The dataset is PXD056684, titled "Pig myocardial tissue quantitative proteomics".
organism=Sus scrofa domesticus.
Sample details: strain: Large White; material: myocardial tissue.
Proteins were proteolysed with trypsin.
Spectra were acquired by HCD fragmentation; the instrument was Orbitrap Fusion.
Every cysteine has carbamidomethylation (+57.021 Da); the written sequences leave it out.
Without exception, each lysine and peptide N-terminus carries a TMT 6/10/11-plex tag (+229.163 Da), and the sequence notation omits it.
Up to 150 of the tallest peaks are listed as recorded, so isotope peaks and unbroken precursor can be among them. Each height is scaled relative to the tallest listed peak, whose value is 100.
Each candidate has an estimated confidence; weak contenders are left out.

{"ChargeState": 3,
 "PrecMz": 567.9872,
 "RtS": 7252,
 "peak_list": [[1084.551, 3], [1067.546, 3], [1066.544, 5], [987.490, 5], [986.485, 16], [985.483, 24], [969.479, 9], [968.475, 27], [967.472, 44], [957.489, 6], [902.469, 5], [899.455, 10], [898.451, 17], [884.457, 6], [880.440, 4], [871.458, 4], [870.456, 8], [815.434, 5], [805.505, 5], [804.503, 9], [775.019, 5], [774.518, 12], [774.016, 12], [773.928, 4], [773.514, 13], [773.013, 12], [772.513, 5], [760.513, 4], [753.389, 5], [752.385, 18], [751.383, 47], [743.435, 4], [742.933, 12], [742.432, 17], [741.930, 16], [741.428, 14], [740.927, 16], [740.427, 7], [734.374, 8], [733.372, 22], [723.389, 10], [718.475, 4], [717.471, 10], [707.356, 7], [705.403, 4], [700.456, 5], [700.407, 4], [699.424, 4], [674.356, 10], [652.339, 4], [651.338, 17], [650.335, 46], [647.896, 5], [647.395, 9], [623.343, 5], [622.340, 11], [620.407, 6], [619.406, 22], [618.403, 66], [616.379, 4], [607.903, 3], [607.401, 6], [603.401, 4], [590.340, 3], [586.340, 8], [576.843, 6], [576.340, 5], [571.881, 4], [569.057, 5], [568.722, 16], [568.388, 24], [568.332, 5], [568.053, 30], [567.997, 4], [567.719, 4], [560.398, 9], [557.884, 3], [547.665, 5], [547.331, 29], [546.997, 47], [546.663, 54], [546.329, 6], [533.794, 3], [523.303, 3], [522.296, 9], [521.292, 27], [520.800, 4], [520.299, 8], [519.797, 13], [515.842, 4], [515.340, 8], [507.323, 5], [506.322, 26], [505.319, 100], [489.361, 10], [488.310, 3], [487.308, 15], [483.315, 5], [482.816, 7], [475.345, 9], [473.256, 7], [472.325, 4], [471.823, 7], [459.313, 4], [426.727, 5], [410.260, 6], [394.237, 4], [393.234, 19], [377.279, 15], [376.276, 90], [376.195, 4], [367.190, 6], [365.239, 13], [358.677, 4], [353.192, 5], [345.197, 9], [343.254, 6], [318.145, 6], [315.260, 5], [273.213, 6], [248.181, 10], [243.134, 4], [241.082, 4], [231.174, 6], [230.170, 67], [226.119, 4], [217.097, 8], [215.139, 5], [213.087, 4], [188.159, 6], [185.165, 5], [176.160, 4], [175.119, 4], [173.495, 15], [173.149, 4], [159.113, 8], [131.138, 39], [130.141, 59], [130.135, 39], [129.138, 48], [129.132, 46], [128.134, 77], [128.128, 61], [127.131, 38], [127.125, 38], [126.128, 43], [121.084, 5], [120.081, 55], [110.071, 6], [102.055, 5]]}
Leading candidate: YQETFSVIEK
Confidence: very strong, 99%
Modified residues: only the fixed ones
Chemical formula: C73[13C]8H126N14[15N]2O23
Monoisotopic mass: 1700.9391 Da
Precursor error: +0.4 ppm
Intensity explained: 67%
Backbone bonds with an ion: 9 of 9
Neutral mass: 1700.940 Da
Residues whose order the peaks leave open: none
Peaks accounted for: [(102.055, "immonium E"), (120.081, "immonium F"), (121.084, "immonium F iso1"), (126.128, "tag reporter"), (127.125, "tag reporter"), (127.131, "tag reporter"), (128.128, "tag reporter"), (128.134, "tag reporter"), (129.132, "tag reporter"), (129.138, "tag reporter"), (130.135, "tag reporter"), (130.141, "tag reporter"), (131.138, "tag reporter"), (215.139, "internal IE-CO"), (230.170, "intact tag"), (231.174, "intact tag iso1"), (243.134, "internal IE"), (365.239, "a1"), (376.276, "y1"), (377.279, "y1 iso1"), (393.234, "b1"), (394.237, "b1 iso1"), (487.308, "y2-H2O"), (488.310, "y2-H2O iso1"), (505.319, "y2"), (506.322, "y2 iso1"), (507.323, "y2 iso2"), (521.292, "b2"), (522.296, "b2 iso1"), (523.303, "b2 iso2"), (618.403, "y3"), (619.406, "y3 iso1"), (620.407, "y3 iso2"), (622.340, "a3"), (623.343, "a3 iso1"), (650.335, "b3"), (651.338, "b3 iso1"), (652.339, "b3 iso2"), (717.471, "y4"), (718.475, "y4 iso1"), (723.389, "a4"), (733.372, "b4-H2O"), (734.374, "b4-H2O iso1"), (751.383, "b4"), (752.385, "b4 iso1"), (753.389, "b4 iso2"), (804.503, "y5"), (805.505, "y5 iso1"), (870.456, "a5"), (871.458, "a5 iso1"), (880.440, "b5-H2O"), (898.451, "b5"), (899.455, "b5 iso1"), (957.489, "a6"), (967.472, "b6-H2O"), (968.475, "b6-H2O iso1"), (969.479, "b6-H2O iso2"), (985.483, "b6"), (986.485, "b6 iso1"), (987.490, "b6 iso2"), (1066.544, "b7-H2O"), (1067.546, "b7-H2O iso1"), (1084.551, "b7")]